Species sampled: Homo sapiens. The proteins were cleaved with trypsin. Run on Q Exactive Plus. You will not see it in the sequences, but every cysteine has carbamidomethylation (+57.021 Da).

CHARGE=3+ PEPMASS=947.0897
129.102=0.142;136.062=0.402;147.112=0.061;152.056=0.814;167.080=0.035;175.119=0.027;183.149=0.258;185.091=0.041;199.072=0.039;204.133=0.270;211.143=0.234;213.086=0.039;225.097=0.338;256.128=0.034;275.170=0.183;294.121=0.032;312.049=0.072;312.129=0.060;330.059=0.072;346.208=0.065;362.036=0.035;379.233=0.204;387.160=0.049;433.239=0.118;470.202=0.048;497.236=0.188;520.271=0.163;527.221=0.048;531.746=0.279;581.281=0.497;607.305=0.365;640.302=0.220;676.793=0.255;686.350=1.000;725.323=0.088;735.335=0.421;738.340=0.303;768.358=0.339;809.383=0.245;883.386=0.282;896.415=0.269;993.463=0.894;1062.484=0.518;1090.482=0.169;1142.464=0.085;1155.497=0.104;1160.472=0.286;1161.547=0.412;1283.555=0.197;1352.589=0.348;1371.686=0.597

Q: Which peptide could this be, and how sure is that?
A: SHSTGGLQDTGNQSPLVS[+79.9663]PSAMSSSAAGK (99%)

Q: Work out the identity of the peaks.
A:
mz,ion
129.102,y_1-H2O
147.112,y_1
167.080,int SP-H2O
183.149,int PL-CO
185.091,int SP
204.133,y_2
211.143,int PL
225.097,b_2
256.128,int PSA
275.170,y_3
294.121,b_3-H2O
312.129,b_3
346.208,y_4
387.160,int GNQS
433.239,y_5
470.202,b_5
497.236,y_11^2
520.271,y_6
527.221,b_6
531.746,y_12-H3PO4^2
581.281,y_13-H3PO4^2
607.305,y_7
640.302,b_7
676.793,b_14-H2O^2
686.350,y_15-H3PO4^2
725.323,b_15-H2O^2
735.335,y_15^2
738.340,y_8
768.358,b_8
809.383,y_9
883.386,b_9
896.415,y_10
993.463,y_11
1062.484,y_12-H3PO4
1155.497,b_12
1161.547,y_13-H3PO4
1283.555,b_13
1352.589,b_14-H2O
1371.686,y_15-H3PO4

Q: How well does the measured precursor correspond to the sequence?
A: Calculation gives m/z 947.0903, hence an error of -0.7 ppm.

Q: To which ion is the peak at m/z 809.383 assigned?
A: You are looking at y_9 at m/z 809.383, which corresponds to the last 9 residues (AMSSSAAGK), charge 1+.

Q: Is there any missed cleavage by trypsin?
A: None.